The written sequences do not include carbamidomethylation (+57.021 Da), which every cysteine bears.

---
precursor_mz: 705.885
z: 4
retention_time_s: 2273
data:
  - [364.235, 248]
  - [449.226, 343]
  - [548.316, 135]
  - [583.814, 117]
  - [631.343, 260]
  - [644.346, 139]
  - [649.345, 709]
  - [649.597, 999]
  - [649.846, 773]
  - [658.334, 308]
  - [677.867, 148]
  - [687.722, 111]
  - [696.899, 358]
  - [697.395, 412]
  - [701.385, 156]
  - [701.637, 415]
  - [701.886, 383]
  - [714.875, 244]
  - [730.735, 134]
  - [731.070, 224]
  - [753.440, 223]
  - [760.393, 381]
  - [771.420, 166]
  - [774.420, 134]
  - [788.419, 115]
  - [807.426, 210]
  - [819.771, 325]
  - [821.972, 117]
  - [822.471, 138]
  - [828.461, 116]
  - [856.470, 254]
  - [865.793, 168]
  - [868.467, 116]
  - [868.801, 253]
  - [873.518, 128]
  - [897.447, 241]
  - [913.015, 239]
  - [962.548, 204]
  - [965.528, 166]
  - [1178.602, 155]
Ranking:
1) LLHHNYIGTEHILLGLVHEGDGIAAK 99%
Elemental formula: C128H202N36O36
Calculated mass: 2819.5082 Da
Explained intensity: 89%
Bond coverage: 14 of 25
Order not shown by the fragments: H4-I7, G8-E10, G20-A24, A25-K26
Marked peaks:
* 649.60 = y(24)^4 iso1
* 649.85 = y(24)^4 iso2
* 649.35 = y(24)^4
* 701.64 = prec-NH3^4
* 697.40 = y(14)^2 iso1
* 701.89 = prec-NH3^4 iso1
* 760.39 = y(8)
* 696.90 = y(14)^2
* 449.23 = y(9)^2
* 819.77 = y(23)^3
* 658.33 = b(11)^2
* 631.34 = y(7)
* 856.47 = b(15)^2
* 868.80 = b(24)^3 iso1
* 364.24 = b(3)
* 714.88 = b(12)^2
* 897.45 = y(9)
* 913.02 = b(16)^2
* 731.07 = b(19)^3 iso1
* 753.44 = y(15)^2
* 962.55 = b(17)^2
* 771.42 = b(13)^2
* 965.53 = y(19)^2
* 701.39 = prec-H2O^4
* 1178.60 = b(10)
* 822.47 = y(16)^2 iso1
* 548.32 = y(16)^3
* 730.74 = b(19)^3
* 583.81 = y(12)^2
* 821.97 = y(16)^2
* 868.47 = b(24)^3
* 687.72 = b(18)^3

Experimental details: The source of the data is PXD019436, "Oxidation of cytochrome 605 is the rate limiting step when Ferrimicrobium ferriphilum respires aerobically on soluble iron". Sample origin: Ferrimicrobium acidiphilum DSM 19497. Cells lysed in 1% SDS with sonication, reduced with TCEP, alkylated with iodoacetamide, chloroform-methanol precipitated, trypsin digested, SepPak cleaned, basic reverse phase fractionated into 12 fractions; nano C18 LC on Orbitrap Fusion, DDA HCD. Experimental condition: run type: fraction series; strain: DSM 19497; material: cells; fraction: basic reverse phase fraction 03. Protease for the digest: trypsin. Spectra were recorded on Orbitrap Fusion using HCD fragmentation.